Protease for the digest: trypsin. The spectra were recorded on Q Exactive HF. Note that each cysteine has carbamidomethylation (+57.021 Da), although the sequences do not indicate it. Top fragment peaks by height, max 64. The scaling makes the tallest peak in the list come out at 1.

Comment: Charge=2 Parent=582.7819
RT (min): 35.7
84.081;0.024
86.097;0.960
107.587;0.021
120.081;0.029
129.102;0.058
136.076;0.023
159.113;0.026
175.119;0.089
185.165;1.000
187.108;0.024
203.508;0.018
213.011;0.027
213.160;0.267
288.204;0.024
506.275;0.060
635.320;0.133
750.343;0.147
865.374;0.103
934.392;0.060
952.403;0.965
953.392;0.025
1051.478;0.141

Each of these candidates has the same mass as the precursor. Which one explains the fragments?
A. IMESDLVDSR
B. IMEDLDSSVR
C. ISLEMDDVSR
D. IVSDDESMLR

D, sequence IVSDDESMLR. b and y ions that find a matching peak: 2 for A, 2 for B, 2 for C and 9 for D.

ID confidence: high
Peak annotations:
imm L/I	86.097
internal VS-CO	159.113
y1	175.119
a2	185.165
internal VS	187.108
b2	213.160
y2	288.204
y4	506.275
y5	635.320
y6	750.343
y7	865.374
y8-H2O	934.392
y8	952.403
y9	1051.478